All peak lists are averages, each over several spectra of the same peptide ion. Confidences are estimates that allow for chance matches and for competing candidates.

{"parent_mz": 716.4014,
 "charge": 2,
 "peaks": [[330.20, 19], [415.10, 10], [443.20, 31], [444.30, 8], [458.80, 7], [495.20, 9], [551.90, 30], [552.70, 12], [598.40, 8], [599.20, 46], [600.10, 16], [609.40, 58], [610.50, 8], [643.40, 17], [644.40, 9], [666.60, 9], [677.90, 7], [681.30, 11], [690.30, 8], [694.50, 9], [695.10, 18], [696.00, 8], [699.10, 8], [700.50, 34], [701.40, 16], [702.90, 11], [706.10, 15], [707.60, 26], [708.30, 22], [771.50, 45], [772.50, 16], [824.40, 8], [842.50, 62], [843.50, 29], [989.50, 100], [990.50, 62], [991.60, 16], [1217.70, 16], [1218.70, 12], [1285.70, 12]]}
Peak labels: 330.20 = b3 | 443.20 = y4 or b4 | 495.20 = y9^2+ or b9^2+ | 551.90 = y10^2+ | 599.20 = y5 | 600.10 = y5 M+1 | 609.40 = y11^2+ | 643.40 = b6-18 or b12^2+ | 700.50 = y6 | 701.40 = y6 M+1 | 707.60 = prec-18^2+ | 771.50 = y7 | 772.50 = y7 M+1 | 824.40 = y8-18 | 842.50 = y8 | 843.50 = y8 M+1 | 989.50 = y9 | 990.50 = y9 M+1 | 1217.70 = y11 | 1218.70 = y11 M+1 | 1285.70 = b12
Proposed sequence: TIDIFAATRPQAK (prob. 99%)
Modifications: none
Elemental formula: C64H106N18O19
Share of listed intensity explained: 76%
Cleavages seen: 8 of 12
Source protein: Probable fructoselysine utilization operon transcriptional repressor (frlR, P45544)
Taxon: Escherichia coli
Residues the ladder does not order: T1-I2, R9-A12

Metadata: Sample source (organism): Escherichia coli. The method of fragmentation was CID. Fragment m/z values are accurate only to about 0.5.